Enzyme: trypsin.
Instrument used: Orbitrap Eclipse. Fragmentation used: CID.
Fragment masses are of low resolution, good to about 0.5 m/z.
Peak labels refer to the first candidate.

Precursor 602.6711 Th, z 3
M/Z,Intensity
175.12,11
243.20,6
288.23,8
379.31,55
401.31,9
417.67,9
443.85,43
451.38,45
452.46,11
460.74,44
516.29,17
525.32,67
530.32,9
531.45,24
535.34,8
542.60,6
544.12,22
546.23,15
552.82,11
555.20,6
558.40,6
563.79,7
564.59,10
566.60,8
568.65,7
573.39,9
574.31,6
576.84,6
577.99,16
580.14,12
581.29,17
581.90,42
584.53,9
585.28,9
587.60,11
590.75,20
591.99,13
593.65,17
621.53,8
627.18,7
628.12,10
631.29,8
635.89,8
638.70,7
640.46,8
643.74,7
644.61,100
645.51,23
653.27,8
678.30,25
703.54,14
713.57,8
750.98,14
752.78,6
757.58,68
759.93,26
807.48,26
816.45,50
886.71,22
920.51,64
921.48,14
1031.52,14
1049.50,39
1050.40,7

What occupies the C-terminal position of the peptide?
Arginine, written R.

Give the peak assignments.
y1 175.12
y2 288.23
y3 401.31
b5 2+ 443.85
y7 2+ 460.74
y8-H2O 2+ 516.29
y8 2+ 525.32
y4 530.32
b2 531.45
b3 644.61
b9 2+ 703.54
b10-H2O 2+ 750.98
b4 757.58
b10 2+ 759.93
b11-H2O 2+ 807.48
b11 2+ 816.45
b5 886.71
y7 920.51
y7 isotope 921.48
y8-H2O 1031.52
y8 1049.50
y8 isotope 1050.40

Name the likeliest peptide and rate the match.
(+304.21)-LLLLEDC(+57.02)DELIR
How sure: confident
Could also be: none close

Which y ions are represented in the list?
y1, y2, y3, y4, y7 and y8.

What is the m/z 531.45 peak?
The peak at m/z 531.45 comes from b2, that is, the first 2 residues (LL), charge 1+.

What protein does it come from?
ATPase (DEJ46_31325, A0A5P2AY35), residues 252 to 263 (not unique: other genes encoding it, 5).